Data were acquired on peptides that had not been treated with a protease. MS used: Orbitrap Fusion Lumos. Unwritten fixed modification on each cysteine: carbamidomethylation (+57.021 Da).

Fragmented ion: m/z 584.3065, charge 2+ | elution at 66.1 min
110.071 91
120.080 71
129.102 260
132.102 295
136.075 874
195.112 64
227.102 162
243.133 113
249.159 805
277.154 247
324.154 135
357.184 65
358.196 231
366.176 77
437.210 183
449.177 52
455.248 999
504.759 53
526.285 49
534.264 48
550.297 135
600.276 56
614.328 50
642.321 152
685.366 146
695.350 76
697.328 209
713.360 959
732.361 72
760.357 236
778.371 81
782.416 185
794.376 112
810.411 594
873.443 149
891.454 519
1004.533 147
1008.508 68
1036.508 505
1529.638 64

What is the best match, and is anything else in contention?
- YLLDHAPPEI, 0.99

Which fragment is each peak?
imm. H: 110.071
y(1): 132.102
imm. Y: 136.075
internal PP: 195.112
internal PE: 227.102
y(2)-H2O: 243.133
a(2): 249.159
b(2): 277.154
internal PPE: 324.154
b(6)^2: 357.184
y(3): 358.196
internal LDH: 366.176
internal LDHA: 437.210
y(4): 455.248
y(5): 526.285
a(5): 614.328
b(5): 642.321
a(6): 685.366
b(6)-H2O: 695.350
b(6): 713.360
y(7)-H2O: 760.357
y(7): 778.371
a(7): 782.416
b(7): 810.411
y(8)-H2O: 873.443
y(8): 891.454
y(9): 1004.533
a(9): 1008.508
b(9): 1036.508